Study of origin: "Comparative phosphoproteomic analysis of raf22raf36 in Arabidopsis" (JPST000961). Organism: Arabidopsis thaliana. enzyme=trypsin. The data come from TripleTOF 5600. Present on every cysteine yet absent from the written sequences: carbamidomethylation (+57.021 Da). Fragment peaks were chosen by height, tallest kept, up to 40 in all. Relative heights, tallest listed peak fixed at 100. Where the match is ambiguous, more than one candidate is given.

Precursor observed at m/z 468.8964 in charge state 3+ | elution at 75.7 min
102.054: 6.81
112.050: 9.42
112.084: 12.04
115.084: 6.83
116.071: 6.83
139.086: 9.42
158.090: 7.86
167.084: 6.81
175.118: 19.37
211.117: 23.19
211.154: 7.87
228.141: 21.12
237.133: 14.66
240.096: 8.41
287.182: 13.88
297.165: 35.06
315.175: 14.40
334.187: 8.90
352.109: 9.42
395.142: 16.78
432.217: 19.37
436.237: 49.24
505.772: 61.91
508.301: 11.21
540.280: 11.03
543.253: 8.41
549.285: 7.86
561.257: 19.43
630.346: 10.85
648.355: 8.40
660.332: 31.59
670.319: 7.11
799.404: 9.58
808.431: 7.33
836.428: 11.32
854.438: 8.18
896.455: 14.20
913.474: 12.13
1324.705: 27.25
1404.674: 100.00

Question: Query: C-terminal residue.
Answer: Arginine, symbol R.

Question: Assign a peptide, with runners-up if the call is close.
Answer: ARS(+79.97)PPRVEQER
Match confidence: confident
Runners-up: nothing close

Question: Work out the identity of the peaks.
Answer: E immonium (102.054), y_1-NH3 (158.090), y_1 (175.118), b_2-NH3 (211.117), b_2 (228.141), b_3-H3PO4 (297.165), b_3 (395.142), y_3 (432.217), precursor-H3PO4³⁺ (436.237), y_8²⁺ (505.772), y_9-H3PO4²⁺ (540.280), y_4-H2O (543.253), y_4 (561.257), y_5 (660.332), y_6-NH3 (799.404), y_7-NH3 (896.455), y_7 (913.474)

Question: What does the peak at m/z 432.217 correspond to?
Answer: Identity of m/z 432.217: y_3 - the last 3 residues (QER), charge 1+.

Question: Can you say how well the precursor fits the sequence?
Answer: Calculation gives m/z 468.8963, hence an error of +0.2 ppm.

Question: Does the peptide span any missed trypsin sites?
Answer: 2 skipped, after R2 and R6.